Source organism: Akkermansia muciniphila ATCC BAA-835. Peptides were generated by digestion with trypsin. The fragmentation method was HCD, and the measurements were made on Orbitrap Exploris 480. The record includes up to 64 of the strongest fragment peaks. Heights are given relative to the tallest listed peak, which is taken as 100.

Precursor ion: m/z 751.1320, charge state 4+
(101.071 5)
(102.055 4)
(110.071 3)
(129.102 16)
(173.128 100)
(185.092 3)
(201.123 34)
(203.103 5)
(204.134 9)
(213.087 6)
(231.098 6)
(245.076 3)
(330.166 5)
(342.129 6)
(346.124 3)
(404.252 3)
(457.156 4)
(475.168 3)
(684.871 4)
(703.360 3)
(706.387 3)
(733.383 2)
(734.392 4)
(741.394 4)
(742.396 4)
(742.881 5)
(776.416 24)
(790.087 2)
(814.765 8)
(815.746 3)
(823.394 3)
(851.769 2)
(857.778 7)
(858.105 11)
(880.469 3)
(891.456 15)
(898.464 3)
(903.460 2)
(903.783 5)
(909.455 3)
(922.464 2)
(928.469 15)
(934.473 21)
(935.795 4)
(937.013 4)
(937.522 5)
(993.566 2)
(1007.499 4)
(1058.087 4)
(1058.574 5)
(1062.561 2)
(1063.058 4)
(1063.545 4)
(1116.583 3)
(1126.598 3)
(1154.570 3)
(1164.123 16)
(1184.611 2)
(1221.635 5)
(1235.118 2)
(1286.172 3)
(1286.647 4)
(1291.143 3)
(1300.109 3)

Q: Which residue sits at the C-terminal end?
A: Glycine, symbol G.

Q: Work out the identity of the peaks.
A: 204.134 (y_2+ +KG), 404.252 (y_4+ +SL), 741.394 (y_7+ +AHE), 1007.499 (y_9+ +HE), 1154.570 (y_10+ +F), 880.469 (y_15++), 937.013 (y_16++ +I), 993.566 (y_17++ +I), 1058.087 (y_18++ +E), 1164.123 (y_20++ +PD), 776.416 (y_20+++), 1221.635 (y_21++ +D), 814.765 (y_21+++), 1286.172 (y_22++ +E), 857.778 (y_22+++), 891.456 (y_23+++ +T), 934.473 (y_24+++ +E), 201.123 (b_2+ +TV), 330.166 (b_3+ +E), 1235.118 (b_21++), 1291.143 (b_22-NH3++), 173.128 (a_2+), 185.092 (internal DP-CO), 203.103 (internal ET-CO), 213.087 (internal DP), 231.098 (internal ET), 245.076 (internal ED), 342.129 (internal EDP), 346.124 (internal TED), 457.156 (internal EDPD), 475.168 (internal ETED), 102.055 (imm. E), 110.071 (imm. H), 937.522 (y_16++ 13C)

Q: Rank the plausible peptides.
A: {"TVETEDPDEIIARKHLFHEAHESLKG": 0.99}

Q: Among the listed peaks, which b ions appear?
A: b2, b3 and b21.

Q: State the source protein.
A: Transporter, hydrophobe/amphiphile efflux-1 (HAE1) family (Amuc_2042, B2UP81), residues 1046 to 1071.